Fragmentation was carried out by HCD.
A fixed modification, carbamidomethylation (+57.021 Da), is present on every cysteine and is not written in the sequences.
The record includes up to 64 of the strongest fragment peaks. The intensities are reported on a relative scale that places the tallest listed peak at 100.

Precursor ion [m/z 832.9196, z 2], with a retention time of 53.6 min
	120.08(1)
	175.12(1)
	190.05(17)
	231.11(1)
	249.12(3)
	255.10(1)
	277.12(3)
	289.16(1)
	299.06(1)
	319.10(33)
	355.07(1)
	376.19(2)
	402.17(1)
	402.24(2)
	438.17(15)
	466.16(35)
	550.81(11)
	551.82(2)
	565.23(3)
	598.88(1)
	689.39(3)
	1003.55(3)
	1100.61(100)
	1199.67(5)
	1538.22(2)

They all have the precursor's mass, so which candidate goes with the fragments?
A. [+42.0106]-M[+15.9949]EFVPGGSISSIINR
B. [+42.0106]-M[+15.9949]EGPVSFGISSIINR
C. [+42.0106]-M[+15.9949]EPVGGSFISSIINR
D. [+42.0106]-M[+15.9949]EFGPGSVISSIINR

Choice A ([+42.0106]-M[+15.9949]EFVPGGSISSIINR). Totals of matched b and y ions: 12 for A, 6 for B, 6 for C and 8 for D.

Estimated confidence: 0.99
What each peak is: 1100.61: y_11, 466.16: b_3, 319.10: b_2, 190.05: b_1, 438.17: a_3, 550.81: y_11 2+, 1199.67: y_12, 249.12: int. EF-CO, 689.39: y_6, 277.12: int. EF, 565.23: b_4, 1003.55: y_10, 402.24: y_3, 376.19: int. EFV, 402.17: b_3-CH4SO, 120.08: immonium F, 289.16: y_2, 175.12: y_1, 255.10: b_2-CH4SO